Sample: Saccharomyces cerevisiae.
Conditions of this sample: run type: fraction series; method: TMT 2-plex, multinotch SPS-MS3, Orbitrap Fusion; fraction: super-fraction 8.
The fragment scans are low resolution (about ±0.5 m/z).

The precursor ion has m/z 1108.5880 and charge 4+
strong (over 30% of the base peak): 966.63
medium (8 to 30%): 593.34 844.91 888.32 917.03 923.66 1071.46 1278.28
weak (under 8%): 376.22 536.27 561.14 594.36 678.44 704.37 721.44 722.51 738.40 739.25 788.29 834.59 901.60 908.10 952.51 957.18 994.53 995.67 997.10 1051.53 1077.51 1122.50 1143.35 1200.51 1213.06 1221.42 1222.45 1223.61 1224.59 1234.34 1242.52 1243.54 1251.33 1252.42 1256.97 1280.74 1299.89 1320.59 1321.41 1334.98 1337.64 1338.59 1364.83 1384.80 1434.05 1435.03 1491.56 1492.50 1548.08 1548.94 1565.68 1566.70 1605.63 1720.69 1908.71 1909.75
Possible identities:
#1 [TMT6plex]-IYRDETLPEEVISGVPLGSGVINVVDLNTQC[Carbamidomethyl]LQGC[Carbamidomethyl]K[TMT6plex]: 0.99
Mass error: -0.1 ppm
From protein: Guanine nucleotide-binding protein subunit beta 1 (GPB1, Q08886)
Residues: 790-825
Taxon: Saccharomyces cerevisiae
Precursor neutral mass: 4430.323 Da
Interpreted peaks: 376.22 -> y(1), 536.27 -> y(2), 593.34 -> y(3), 594.36 -> y(3) 13C, 721.44 -> y(4), 722.51 -> y(4) 13C, 738.40 -> b(10)++, 834.59 -> y(5), 844.91 -> b(12)++, 888.32 -> b(13)++ or b(5)-H2O, 994.53 -> y(6), 995.67 -> y(6) 13C, 1071.46 -> b(17)++, 1122.50 -> y(7), 1221.42 -> b(21)++, 1223.61 -> y(8), 1224.59 -> y(8) 13C, 1251.33 -> y(21)++, 1337.64 -> y(9), 1338.59 -> y(9) 13C, 1434.05 -> b(25)++, 1491.56 -> b(26)++, 1548.08 -> b(27)++